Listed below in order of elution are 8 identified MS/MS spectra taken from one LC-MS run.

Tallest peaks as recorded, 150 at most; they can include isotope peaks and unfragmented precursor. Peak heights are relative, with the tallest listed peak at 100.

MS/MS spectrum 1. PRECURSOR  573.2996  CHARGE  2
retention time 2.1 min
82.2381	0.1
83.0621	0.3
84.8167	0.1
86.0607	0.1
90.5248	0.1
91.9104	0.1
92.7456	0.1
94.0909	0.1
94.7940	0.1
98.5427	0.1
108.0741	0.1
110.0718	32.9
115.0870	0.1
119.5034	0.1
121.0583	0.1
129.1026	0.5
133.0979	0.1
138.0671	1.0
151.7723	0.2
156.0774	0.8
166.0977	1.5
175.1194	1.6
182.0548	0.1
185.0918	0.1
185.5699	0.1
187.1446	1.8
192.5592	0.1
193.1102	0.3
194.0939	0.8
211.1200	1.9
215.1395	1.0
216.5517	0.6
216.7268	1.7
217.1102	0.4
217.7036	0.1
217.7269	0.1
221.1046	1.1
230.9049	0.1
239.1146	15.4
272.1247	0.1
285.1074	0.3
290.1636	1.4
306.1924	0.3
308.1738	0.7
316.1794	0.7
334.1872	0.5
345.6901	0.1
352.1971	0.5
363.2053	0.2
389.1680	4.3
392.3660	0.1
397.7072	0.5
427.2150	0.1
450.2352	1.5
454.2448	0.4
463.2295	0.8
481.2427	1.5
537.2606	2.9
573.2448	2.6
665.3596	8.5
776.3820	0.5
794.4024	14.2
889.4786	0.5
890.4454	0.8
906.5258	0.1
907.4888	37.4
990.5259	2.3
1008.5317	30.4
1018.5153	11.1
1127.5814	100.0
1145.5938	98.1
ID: HTIEKSSTSR (confident)
Fragment assignments: imm(H) at 110.0718; y(1) at 175.1194; internal-TI-CO at 187.1446; a(2) at 211.1200; internal-TI at 215.1395; b(2)-H2O at 221.1046; b(2) at 239.1146; b(3)-H2O at 334.1872; b(3) at 352.1971; y(7)(2+) at 397.7072; y(4) at 450.2352; y(8)(2+) at 454.2448; b(4)-H2O at 463.2295; b(4) at 481.2427; y(5) at 537.2606; y(6) at 665.3596; y(7) at 794.4024; y(8)-H2O at 889.4786; y(8) at 907.4888; y(9)-H2O at 990.5259; y(9) at 1008.5317; parent at 1145.5938

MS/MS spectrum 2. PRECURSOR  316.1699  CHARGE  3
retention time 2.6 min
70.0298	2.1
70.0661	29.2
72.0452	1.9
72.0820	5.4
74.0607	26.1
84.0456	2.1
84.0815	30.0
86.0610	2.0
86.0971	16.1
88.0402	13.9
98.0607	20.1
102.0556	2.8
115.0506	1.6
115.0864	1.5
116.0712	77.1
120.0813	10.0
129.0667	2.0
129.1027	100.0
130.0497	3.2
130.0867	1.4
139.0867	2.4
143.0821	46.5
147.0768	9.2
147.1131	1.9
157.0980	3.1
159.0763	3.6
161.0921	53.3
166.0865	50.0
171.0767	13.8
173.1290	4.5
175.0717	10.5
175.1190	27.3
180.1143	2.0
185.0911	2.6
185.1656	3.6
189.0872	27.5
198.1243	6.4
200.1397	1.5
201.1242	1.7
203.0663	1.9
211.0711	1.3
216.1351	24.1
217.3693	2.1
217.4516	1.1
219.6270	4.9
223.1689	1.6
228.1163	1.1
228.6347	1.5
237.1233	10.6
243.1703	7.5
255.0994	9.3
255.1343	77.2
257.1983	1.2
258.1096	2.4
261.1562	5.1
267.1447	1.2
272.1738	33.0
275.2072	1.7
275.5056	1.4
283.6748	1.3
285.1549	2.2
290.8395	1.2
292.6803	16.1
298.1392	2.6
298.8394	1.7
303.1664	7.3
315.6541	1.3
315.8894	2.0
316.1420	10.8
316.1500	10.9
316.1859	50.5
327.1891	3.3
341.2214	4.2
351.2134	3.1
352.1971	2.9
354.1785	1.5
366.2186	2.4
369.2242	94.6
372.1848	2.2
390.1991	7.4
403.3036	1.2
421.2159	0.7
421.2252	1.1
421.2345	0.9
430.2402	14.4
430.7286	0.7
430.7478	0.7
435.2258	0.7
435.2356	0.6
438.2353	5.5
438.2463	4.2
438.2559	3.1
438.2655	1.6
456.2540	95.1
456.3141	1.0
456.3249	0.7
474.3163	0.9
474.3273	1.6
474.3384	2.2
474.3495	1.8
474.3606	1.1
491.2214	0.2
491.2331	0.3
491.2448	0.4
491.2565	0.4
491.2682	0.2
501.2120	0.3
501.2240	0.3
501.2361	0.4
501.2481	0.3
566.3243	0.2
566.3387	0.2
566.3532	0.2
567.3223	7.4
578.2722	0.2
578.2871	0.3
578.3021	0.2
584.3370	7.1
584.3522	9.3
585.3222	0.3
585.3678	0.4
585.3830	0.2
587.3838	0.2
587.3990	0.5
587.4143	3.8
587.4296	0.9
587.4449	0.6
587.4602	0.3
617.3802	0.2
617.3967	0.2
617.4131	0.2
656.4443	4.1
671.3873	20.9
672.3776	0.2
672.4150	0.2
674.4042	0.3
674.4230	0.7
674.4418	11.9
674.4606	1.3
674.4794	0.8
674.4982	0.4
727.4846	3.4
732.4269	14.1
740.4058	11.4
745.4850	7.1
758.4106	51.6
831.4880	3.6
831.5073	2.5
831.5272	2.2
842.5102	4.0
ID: STSSKSPPR (confident)
Fragment assignments: imm(P) at 70.0661; imm(T) at 74.0607; imm(K-NH3) at 84.0815; internal-SS-CO at 147.0768; internal-SP-CO at 157.0980; a(2) at 161.0921; b(2)-H2O at 171.0767; internal-SS at 175.0717; y(1) at 175.1190; internal-SP at 185.0911; b(2) at 189.0872; internal-SK-H2O at 198.1243; internal-SK at 216.1351; y(4)-H2O(2+) at 219.6270; y(4)(2+) at 228.6347; b(5)-H2O(2+) at 237.1233; b(3)-H2O at 258.1096; y(2) at 272.1738; y(5)-H2O(2+) at 283.6748; internal-SSK-H2O at 285.1549; y(5)(2+) at 292.6803; internal-SSK at 303.1664; y(6)-H2O(2+) at 327.1891; y(3)-H2O at 351.2134; y(3)-NH3 at 352.1971; y(3) at 369.2242; internal-SSKS at 390.1991; y(8)-H2O(2+) at 421.2345; y(8)(2+) at 430.2402; y(4)-H2O at 438.2463; y(4) at 456.2540; b(5) at 491.2448; y(5)-H2O at 566.3387; y(5)-NH3 at 567.3223; b(6) at 578.2722; y(5) at 584.3522; y(6) at 671.3873; y(7)-H2O at 740.4058; y(7) at 758.4106

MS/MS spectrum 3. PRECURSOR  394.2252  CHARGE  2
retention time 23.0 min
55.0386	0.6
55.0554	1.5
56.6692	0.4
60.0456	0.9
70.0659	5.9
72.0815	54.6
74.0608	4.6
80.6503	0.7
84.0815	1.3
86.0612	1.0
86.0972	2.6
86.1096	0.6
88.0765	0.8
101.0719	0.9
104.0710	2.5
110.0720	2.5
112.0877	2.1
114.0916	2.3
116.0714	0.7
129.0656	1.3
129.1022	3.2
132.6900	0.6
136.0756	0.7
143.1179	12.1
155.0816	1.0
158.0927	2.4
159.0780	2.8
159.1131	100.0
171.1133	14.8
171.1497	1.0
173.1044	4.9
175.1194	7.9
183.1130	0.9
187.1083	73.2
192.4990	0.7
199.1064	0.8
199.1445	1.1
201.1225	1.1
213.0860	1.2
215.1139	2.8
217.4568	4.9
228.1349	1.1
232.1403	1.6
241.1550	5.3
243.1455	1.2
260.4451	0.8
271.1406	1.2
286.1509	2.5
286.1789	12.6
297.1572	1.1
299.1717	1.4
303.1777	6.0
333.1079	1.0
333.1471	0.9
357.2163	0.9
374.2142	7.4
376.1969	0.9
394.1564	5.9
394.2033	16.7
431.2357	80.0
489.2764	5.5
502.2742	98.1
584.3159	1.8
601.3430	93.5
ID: SVVAGAAGR (confident)
Fragment assignments: a(1) at 60.0456; imm(V) at 72.0815; internal-AG-CO at 101.0719; imm(R-NH3) at 112.0877; internal-AG at 129.0656; internal-VA-CO at 143.1179; y(1)-NH3 at 158.0927; a(2) at 159.1131; internal-VA at 171.1133; internal-VV-CO at 171.1497; y(1) at 175.1194; b(2) at 187.1083; internal-VV at 199.1445; y(2)-NH3 at 215.1139; internal-VAG at 228.1349; y(2) at 232.1403; internal-AGAA at 271.1406; y(3)-NH3 at 286.1509; b(3) at 286.1789; internal-VAGA at 299.1717; y(3) at 303.1777; b(4) at 357.2163; y(4) at 374.2142; y(5) at 431.2357; y(6) at 502.2742; y(7)-NH3 at 584.3159; y(7) at 601.3430

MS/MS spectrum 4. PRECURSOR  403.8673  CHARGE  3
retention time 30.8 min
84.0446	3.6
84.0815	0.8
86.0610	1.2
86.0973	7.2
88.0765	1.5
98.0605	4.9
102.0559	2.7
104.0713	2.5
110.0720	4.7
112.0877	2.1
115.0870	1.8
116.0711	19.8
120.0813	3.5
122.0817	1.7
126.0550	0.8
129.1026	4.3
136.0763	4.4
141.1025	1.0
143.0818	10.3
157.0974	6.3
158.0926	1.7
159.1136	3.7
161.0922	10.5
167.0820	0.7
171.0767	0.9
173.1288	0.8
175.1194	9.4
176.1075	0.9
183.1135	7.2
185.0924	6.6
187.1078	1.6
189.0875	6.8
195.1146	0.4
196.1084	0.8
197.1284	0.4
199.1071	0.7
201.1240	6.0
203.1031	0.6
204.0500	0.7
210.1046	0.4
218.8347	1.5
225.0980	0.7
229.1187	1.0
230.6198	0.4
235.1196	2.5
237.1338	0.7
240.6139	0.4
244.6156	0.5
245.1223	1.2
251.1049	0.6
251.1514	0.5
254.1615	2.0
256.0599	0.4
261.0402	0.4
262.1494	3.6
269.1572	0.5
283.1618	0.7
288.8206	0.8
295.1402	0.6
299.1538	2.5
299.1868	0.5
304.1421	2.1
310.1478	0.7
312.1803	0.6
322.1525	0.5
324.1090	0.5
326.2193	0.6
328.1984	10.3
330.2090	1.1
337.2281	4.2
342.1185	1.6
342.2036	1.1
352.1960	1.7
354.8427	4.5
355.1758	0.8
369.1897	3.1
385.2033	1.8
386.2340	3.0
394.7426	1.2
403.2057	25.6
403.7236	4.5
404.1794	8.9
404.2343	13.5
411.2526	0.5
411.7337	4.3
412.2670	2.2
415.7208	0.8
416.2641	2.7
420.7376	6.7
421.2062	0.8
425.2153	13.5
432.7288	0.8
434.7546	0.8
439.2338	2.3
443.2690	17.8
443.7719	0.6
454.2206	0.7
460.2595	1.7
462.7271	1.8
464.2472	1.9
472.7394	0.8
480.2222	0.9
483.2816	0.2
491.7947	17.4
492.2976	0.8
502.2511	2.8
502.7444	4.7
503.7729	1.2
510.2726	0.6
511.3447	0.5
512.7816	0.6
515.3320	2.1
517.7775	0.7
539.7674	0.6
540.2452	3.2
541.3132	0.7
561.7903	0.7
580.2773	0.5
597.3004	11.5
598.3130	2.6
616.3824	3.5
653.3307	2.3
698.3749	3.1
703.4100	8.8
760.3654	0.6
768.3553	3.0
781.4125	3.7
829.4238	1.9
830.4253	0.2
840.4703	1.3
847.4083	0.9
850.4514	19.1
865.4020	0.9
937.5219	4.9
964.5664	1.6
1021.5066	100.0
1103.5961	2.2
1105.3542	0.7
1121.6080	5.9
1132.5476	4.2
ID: STPRDLDYSR (confident)
Fragment assignments: imm(L/I) at 86.0973; imm(R-NH3) at 112.0877; imm(Y) at 136.0763; y(1)-NH3 at 158.0926; a(2) at 161.0922; b(2)-H2O at 171.0767; y(1) at 175.1194; b(2) at 189.0875; y(2)-NH3 at 245.1223; y(2) at 262.1494; internal-PRD at 369.1897; y(3) at 425.2153; y(7)-NH3(2+) at 454.2206; y(7)(2+) at 462.7271; y(8)-H2O(2+) at 502.2511; y(8)-NH3(2+) at 502.7444; y(4) at 540.2452; y(9)(2+) at 561.7903; internal-PRDLD at 597.3004; y(5) at 653.3307; internal-PRDLDY at 760.3654; y(6) at 768.3553; y(8) at 1021.5066

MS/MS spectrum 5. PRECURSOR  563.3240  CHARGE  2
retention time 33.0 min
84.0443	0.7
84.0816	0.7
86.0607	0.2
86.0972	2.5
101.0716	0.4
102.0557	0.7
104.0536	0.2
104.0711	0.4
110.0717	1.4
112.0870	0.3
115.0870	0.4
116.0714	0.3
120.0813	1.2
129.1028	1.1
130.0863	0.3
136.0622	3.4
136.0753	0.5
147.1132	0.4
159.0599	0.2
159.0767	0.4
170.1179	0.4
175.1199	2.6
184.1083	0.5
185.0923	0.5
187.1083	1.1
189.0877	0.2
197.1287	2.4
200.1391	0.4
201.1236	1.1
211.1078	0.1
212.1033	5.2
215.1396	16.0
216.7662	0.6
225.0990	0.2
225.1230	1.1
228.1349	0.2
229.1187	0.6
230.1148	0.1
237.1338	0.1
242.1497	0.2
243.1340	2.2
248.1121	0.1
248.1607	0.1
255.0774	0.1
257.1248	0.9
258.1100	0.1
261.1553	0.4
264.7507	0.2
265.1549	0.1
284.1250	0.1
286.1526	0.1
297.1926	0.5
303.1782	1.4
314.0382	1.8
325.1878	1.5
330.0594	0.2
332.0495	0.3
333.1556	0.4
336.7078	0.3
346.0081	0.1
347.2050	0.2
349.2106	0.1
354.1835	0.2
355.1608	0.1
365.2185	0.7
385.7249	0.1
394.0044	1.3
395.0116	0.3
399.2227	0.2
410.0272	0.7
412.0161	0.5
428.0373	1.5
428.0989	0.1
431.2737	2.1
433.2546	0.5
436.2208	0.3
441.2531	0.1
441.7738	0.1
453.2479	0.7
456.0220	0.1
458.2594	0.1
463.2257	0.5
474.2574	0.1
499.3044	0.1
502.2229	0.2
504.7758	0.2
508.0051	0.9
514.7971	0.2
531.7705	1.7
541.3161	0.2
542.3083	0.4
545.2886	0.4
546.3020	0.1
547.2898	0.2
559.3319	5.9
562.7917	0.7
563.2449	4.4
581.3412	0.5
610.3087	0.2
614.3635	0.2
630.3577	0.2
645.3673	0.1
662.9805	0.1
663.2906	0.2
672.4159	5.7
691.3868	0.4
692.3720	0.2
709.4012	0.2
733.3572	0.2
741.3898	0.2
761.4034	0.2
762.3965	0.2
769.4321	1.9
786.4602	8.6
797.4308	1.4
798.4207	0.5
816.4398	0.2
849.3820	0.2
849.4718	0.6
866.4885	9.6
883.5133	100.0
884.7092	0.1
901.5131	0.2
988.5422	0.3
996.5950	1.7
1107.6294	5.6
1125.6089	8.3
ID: EIPNIQKQR (confident)
Fragment assignments: imm(E-H2O) at 84.0443; imm(K-NH3) at 84.0816; imm(L/I) at 86.0972; imm(Q) at 101.0716; a(1) at 102.0557; imm(R-NH3) at 112.0870; y(1) at 175.1199; internal-PN-CO at 184.1083; internal-NI-CO at 200.1391; internal-PN at 212.1033; a(2) at 215.1396; b(2)-H2O at 225.1230; internal-NI at 228.1349; internal-IQ at 242.1497; b(2) at 243.1340; y(2)-NH3 at 286.1526; y(2) at 303.1782; internal-IPN at 325.1878; y(5)(2+) at 336.7078; y(3) at 431.2737; b(4)-H2O at 436.2208; internal-PNIQ at 453.2479; y(4)-NH3 at 542.3083; y(4) at 559.3319; internal-PNIQK at 581.3412; y(5) at 672.4159; internal-PNIQKQ at 709.4012; y(6)-NH3 at 769.4321; y(6) at 786.4602; y(7)-NH3 at 866.4885; y(7) at 883.5133; y(8) at 996.5950

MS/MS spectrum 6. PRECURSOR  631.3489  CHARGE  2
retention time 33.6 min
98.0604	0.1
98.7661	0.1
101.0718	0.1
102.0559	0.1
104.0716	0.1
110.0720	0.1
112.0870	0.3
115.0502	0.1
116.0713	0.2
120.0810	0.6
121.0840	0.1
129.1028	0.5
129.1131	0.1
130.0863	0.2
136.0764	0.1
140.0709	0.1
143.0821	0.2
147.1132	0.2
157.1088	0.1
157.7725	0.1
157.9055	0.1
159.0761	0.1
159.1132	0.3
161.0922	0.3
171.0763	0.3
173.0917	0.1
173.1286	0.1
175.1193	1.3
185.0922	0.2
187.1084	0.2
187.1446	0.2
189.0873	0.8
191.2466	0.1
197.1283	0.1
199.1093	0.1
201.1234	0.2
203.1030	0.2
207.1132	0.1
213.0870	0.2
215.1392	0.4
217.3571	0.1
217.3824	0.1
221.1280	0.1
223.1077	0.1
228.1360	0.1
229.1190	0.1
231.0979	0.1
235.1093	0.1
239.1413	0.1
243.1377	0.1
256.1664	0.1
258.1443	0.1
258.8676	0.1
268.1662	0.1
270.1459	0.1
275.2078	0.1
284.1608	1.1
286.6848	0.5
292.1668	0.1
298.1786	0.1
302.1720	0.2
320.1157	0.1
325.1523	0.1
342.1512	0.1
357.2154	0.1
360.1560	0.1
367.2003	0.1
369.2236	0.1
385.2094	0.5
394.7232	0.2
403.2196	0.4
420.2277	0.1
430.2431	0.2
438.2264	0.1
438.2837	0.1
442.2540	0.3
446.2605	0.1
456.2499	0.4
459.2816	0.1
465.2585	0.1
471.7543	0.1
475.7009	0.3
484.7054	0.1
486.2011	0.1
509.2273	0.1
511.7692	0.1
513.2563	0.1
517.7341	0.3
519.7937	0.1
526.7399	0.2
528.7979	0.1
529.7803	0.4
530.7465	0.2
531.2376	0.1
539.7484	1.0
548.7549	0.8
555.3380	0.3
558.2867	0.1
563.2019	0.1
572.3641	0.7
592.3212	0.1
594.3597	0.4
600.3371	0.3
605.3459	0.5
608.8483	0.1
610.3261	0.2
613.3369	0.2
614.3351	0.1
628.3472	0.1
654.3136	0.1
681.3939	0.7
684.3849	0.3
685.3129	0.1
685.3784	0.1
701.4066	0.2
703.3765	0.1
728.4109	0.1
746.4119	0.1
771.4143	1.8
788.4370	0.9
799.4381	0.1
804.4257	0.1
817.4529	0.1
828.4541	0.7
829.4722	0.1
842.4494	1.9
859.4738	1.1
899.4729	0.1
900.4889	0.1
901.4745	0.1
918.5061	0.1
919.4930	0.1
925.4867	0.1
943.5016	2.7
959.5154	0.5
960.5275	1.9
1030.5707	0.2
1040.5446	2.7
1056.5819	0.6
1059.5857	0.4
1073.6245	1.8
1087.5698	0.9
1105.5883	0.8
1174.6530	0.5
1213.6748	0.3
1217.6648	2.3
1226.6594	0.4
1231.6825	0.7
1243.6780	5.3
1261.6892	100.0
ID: STLTASEIRQR (probable)
Fragment assignments: imm(Q) at 101.0718; imm(E) at 102.0559; imm(R-NH3) at 112.0870; imm(R) at 129.1131; y(1)-H2O at 157.1088; a(2) at 161.0922; b(2)-H2O at 171.0763; y(1) at 175.1193; b(2) at 189.0873; b(3)-H2O at 284.1608; b(3) at 302.1720; b(4)-H2O at 385.2094; y(6)(2+) at 394.7232; b(4) at 403.2196; y(7)(2+) at 430.2431; y(3)-NH3 at 442.2540; b(5)-H2O at 456.2499; y(3) at 459.2816; b(9)-NH3(2+) at 471.7543; y(9)-NH3(2+) at 528.7979; y(4)-NH3 at 555.3380; y(4) at 572.3641; y(5)-NH3 at 684.3849; y(5) at 701.4066; y(6)-NH3 at 771.4143; y(6) at 788.4370; y(7)-NH3 at 842.4494; y(7) at 859.4738; y(8)-NH3 at 943.5016; b(9) at 959.5154; y(8) at 960.5275; y(9)-NH3 at 1056.5819; a(10) at 1059.5857; y(9) at 1073.6245; b(10) at 1087.5698; y(10) at 1174.6530; parent at 1261.6892

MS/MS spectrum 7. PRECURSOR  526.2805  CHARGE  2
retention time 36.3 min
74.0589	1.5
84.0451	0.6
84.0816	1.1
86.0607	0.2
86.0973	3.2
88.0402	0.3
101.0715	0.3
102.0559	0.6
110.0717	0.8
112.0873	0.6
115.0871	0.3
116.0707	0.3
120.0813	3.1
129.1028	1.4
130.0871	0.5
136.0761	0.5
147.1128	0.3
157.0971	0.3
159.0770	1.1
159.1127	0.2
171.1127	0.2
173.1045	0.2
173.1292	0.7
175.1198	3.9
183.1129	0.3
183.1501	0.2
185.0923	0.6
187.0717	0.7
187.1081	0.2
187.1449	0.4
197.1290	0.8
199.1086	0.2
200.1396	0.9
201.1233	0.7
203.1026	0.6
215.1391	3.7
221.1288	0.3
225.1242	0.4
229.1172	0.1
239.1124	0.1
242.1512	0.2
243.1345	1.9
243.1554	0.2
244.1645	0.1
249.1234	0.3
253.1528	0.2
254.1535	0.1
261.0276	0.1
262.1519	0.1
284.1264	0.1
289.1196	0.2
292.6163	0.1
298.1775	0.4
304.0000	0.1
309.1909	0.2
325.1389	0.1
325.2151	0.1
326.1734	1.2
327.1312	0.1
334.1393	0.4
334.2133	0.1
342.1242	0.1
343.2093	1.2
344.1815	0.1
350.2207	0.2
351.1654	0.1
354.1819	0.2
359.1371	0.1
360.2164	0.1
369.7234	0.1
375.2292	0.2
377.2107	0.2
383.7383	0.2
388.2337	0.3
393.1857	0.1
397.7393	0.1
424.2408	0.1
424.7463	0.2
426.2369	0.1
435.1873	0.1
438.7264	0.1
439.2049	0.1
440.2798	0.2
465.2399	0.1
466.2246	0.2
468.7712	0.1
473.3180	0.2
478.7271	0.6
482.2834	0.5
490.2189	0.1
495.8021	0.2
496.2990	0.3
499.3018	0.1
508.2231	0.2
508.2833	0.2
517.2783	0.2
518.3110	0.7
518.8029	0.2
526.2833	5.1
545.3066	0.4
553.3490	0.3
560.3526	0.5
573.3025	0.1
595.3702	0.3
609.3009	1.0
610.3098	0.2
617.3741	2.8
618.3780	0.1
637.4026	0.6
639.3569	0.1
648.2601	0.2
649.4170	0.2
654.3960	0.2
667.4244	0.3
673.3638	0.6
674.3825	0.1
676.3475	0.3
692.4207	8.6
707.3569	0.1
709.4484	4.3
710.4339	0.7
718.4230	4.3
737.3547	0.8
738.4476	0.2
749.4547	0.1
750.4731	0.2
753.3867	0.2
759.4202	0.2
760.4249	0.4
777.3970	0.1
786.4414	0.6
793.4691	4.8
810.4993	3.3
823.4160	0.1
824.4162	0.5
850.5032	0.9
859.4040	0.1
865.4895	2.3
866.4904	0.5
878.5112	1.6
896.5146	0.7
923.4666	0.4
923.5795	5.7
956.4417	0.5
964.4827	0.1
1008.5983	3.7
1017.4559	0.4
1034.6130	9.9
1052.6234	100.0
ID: DAFTGSGLKR (probable)
Fragment assignments: imm(T) at 74.0589; imm(K-NH3) at 84.0816; imm(L/I) at 86.0973; a(1) at 88.0402; imm(R-NH3) at 112.0873; imm(F) at 120.0813; a(2) at 159.0770; y(1) at 175.1198; b(2) at 187.0717; y(6)(2+) at 309.1909; b(3) at 334.1393; y(8)-H2O(2+) at 424.2408; b(4) at 435.1873; y(9)(2+) at 468.7712; y(4) at 473.3180; parent-H2O(2+) at 517.2783; parent(2+) at 526.2833; y(5) at 560.3526; y(6) at 617.3741; y(6) 13C at 618.3780; y(7) at 718.4230; y(8) at 865.4895; y(8) 13C at 866.4904

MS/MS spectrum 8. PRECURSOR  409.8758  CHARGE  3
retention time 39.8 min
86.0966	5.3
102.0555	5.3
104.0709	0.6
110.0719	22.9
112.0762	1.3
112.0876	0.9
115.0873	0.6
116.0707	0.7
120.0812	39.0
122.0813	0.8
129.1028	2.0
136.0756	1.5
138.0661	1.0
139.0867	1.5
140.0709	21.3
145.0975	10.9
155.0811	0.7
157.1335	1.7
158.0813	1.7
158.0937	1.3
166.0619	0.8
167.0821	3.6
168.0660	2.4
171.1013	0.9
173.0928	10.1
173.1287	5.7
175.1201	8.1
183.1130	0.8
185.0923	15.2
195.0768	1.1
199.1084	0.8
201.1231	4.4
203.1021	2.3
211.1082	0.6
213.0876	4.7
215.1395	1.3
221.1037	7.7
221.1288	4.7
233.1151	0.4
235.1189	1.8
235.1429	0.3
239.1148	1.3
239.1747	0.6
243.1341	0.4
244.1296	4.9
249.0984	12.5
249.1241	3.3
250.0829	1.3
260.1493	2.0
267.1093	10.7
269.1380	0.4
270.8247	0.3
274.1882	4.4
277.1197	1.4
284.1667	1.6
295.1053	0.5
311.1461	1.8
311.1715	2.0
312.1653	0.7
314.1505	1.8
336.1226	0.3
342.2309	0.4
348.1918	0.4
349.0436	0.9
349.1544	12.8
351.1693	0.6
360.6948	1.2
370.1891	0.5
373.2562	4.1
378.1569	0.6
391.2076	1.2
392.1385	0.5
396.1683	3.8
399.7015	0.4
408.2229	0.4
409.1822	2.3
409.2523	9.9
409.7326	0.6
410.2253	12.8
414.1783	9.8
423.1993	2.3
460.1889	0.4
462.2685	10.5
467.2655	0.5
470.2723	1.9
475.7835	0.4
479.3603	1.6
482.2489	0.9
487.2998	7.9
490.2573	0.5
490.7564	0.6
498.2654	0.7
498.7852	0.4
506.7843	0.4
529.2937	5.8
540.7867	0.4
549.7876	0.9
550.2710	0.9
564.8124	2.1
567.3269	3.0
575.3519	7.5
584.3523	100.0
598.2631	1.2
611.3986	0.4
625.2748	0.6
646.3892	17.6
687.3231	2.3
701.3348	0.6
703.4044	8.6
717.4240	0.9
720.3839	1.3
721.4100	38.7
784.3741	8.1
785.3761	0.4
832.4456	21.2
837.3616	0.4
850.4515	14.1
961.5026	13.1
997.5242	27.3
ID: ETFEHPNVVR (confident)
Fragment assignments: a(1) at 102.0555; imm(H) at 110.0719; imm(R-NH3) at 112.0876; imm(F) at 120.0812; y(1)-NH3 at 158.0937; y(1) at 175.1201; a(2) at 203.1021; b(2)-H2O at 213.0876; internal-TF-CO at 221.1288; internal-HP at 235.1189; internal-EH-CO at 239.1148; internal-EH-H2O at 249.0984; internal-TF at 249.1241; internal-EH at 267.1093; y(2) at 274.1882; internal-FE at 277.1197; y(5)-NH3(2+) at 284.1667; internal-PNV at 311.1715; y(3) at 373.2562; internal-FEH-H2O at 396.1683; internal-FEH at 414.1783; y(4)-NH3 at 470.2723; y(4) at 487.2998; y(8)-H2O(2+) at 490.2573; y(8)-NH3(2+) at 490.7564; y(9)-H2O(2+) at 540.7867; y(9)(2+) at 549.7876; y(5)-NH3 at 567.3269; y(5) at 584.3523; y(6) at 721.4100; y(7)-H2O at 832.4456; b(7)-H2O at 837.3616; y(7) at 850.4515; y(8) at 997.5242

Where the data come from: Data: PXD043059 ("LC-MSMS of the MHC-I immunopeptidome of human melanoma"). Organism(s): Homo sapiens. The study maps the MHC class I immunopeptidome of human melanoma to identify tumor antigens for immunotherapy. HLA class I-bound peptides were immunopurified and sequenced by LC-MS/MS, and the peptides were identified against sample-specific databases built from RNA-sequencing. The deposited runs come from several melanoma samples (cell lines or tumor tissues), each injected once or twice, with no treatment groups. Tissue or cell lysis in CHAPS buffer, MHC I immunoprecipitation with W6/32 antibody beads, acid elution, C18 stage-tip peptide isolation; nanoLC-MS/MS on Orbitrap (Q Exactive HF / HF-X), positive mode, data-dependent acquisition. Conditions of this sample: extract: MHC class I immunoprecipitated peptides. Proteolytic digestion was not part of the sample preparation.